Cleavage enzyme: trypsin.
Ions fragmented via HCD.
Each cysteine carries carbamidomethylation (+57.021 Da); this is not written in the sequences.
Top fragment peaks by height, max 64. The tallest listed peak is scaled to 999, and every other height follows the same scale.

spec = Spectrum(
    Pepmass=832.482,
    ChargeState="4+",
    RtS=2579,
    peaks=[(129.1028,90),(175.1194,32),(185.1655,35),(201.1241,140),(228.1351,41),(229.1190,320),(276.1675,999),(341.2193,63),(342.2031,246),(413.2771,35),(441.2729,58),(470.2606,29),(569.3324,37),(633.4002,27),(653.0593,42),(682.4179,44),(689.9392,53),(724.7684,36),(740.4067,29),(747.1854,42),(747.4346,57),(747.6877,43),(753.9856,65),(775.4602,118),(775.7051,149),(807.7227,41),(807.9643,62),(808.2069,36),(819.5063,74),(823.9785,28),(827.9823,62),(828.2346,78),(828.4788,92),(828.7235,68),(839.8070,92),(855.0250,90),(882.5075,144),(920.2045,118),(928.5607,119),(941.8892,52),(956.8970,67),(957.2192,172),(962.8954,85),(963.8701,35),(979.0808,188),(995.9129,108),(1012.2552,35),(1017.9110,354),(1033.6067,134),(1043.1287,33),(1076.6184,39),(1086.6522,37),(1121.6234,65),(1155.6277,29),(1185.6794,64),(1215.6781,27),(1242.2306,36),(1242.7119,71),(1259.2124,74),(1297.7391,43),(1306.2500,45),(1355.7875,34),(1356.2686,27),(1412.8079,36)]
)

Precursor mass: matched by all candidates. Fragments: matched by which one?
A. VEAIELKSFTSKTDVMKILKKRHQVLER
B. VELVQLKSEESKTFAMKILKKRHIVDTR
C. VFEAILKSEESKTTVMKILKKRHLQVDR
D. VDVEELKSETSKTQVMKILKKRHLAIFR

Result: B, VELVQLKSEESKTFAMKILKKRHIVDTR.

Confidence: 0.99
Fragment matches: y1+ (175.1194), a2+ (201.1241), int. VQ (228.1351), b2+ (229.1190), y2+ (276.1675), int. LVQ (341.2193), b3+ (342.2031), a4+ (413.2771), b4+ (441.2729), int. ELVQ (470.2606), b5+ (569.3324), y10++ (633.4002), y16+++ (653.0593), b6+ (682.4179), y11++ (689.9392), y18+++ (724.7684), y6+ (740.4067), y25++++ (747.1854), y25++++ isotope (747.4346), y25++++ 2nd isotope (747.6877), y12++ (753.9856), y26++++ (775.4602), y26++++ isotope (775.7051), y13++ (819.5063), parent-H2O++++ (827.9823), parent-NH3++++ (828.2346), parent-NH3++++ isotope (828.4788), parent-NH3++++ 2nd isotope (828.7235), y21+++ (839.8070), y14++ (855.0250), y22+++ (882.5075), y23+++ (920.2045), y15++ (928.5607), y24+++ (962.8954), y16++ (979.0808), y25+++ (995.9129), b26+++ (1017.9110), y26+++ (1033.6067), y17++ (1043.1287), y27+++ (1076.6184), y18++ (1086.6522), b10+ (1155.6277), y20++ (1215.6781), y21++ (1259.2124)